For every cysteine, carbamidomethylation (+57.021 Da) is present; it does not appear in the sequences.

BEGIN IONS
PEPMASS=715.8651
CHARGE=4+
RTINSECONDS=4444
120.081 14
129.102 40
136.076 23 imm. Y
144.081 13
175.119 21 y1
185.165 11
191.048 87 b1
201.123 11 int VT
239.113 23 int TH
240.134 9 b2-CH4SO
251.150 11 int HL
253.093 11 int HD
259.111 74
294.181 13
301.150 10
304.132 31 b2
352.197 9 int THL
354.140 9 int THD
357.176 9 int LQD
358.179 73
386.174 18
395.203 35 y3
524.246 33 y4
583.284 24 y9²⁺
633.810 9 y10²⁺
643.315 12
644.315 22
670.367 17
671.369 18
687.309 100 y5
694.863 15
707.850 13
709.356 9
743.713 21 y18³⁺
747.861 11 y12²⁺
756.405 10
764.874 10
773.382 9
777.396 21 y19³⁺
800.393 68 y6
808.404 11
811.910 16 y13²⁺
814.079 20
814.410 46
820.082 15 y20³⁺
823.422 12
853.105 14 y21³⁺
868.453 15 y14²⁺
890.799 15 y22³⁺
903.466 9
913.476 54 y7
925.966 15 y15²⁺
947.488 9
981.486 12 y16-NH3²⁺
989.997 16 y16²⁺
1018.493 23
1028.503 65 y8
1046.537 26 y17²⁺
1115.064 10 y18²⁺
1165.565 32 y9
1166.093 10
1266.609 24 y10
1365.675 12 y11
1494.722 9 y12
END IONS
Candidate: [Carbamyl]-M[Oxidation]LVQTHLQDLKEVTHDLLYEGYR
ID confidence: firm, 99%
Calculated mass: 2859.4225 Da
Protein's organism: Homo sapiens
Order not fixed by the main ion series: G21-Y22

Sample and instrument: The material is from Homo sapiens. Digestion was done with trypsin. Spectra were acquired by HCD fragmentation.